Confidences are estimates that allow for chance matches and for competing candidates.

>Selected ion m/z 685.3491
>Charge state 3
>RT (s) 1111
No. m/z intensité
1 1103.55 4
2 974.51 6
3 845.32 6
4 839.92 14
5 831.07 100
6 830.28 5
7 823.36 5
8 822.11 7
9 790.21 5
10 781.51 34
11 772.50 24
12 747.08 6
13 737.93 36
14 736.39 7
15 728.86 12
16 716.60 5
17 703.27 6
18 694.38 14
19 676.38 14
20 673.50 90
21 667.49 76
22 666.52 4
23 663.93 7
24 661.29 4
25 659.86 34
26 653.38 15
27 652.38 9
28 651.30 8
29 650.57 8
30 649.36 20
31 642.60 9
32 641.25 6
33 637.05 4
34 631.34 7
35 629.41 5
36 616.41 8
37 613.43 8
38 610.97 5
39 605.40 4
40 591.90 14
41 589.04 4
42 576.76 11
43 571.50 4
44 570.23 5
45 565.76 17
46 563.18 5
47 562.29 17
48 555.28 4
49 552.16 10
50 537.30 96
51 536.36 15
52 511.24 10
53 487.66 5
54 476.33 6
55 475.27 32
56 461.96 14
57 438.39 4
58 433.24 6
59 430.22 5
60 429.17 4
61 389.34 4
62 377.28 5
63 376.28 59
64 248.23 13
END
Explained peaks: 376.28 -> y1 +K[+229.1629]; 475.27 -> y2 +V; 562.29 -> y3 +S; 649.36 -> y4 +S; 736.39 -> y5 +S; 823.36 -> y6 +S; 605.40 -> y9 2+ +EEQ; 629.41 -> b3 +[+229.1629]-NDK[+42.0106]; 845.32 -> b5 +SE; 974.51 -> b6 +E; 487.66 -> b6 2+; 1103.55 -> b7 +E; 552.16 -> b7 2+; 616.41 -> b8 2+ +Q; 659.86 -> b9 2+ +S; 703.27 -> b10 2+ +S; 747.08 -> b11 2+ +S; 839.92 -> b13 2+ +SV; 631.34 -> y4-H2O; 694.38 -> b10-H2O 2+; 737.93 -> b11-H2O 2+; 781.51 -> b12-H2O 2+; 831.07 -> b13-H2O 2+; 377.28 -> y1 13C; 563.18 -> y3 13C
Match: [+229.1629]-NDK[+42.0106]SEEEQSSSSVK[+229.1629] (99%)
Molecular formula: C78[13C]8H142N20[15N]2O35
Share of listed intensity explained: 44%
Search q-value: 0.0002
Protein: Heterogeneous nuclear ribonucleoproteins C1/C2 (HNRNPC, P07910)
Taxon: Homo sapiens
Measured neutral mass: 2053.025 Da
Stretches of unproven order: N1-K3, S4-E5

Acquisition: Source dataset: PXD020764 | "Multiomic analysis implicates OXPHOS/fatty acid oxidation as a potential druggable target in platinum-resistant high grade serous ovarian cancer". organism=Homo sapiens. Paired high grade serous ovarian cancer cell lines taken from three patients before and after acquiring platinum resistance were treated with carboplatin (8 and 24 hours) or vehicle, in biological triplicate, and profiled by multiomics to find pathways linked to resistance. These runs are the acetylome of the cell lines, multiplexed as six TMT-10plex groups, each with a pooled bridge channel. The protease here was trypsin. Fragment spectra were generated by CID and measured on Orbitrap Fusion. Fragments were measured at unit resolution, so match them within 0.5 m/z.